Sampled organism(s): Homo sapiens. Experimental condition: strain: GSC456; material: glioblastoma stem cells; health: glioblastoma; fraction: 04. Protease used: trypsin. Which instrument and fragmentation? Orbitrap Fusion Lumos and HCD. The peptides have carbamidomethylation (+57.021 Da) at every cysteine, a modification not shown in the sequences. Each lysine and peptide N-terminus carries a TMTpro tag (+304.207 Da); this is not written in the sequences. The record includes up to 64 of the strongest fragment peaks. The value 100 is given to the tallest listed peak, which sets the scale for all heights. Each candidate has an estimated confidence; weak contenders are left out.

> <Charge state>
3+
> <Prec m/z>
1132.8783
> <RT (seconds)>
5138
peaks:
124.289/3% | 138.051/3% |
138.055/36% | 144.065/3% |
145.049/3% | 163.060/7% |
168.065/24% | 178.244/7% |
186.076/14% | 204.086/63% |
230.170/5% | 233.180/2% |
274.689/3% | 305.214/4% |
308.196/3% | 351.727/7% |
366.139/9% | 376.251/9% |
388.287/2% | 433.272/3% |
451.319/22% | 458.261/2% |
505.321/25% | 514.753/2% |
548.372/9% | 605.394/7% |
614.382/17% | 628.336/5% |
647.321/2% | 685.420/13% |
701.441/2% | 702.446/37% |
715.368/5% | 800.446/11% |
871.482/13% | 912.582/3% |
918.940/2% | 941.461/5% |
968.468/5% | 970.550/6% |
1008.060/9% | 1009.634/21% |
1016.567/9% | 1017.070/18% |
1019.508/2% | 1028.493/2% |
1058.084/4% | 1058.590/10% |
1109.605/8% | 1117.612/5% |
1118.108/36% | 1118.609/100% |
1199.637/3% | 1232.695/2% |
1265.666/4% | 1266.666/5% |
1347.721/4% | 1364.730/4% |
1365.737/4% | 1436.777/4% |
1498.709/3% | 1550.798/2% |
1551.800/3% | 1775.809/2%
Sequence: AGPNGTLFVADAYK plus an N-glycan near 1362 Da; its composition is open, taking the precursor as the M+2 isotope peak 90%
Measured neutral mass: 3395.613 Da
Assigned peaks: HexNAc fragment = 138.055, HexNAc fragment = 144.065, HexNAc-2H2O = 168.065, HexNAc-H2O = 186.076, HexNAc = 204.086, cleaved tag = 305.214, HexHexNAc = 366.139, b_1 = 376.251, b_2 = 433.272, y_1 = 451.319, y_2 = 614.382, y_3 = 685.420, y_4 = 800.446, y_5 = 871.482, y_6 = 970.550, Y0++ = 1016.567, Y0++ iso1 = 1017.070, y_7 = 1117.612, Y1++ = 1118.108, b_10 = 1232.695, b_11 = 1347.721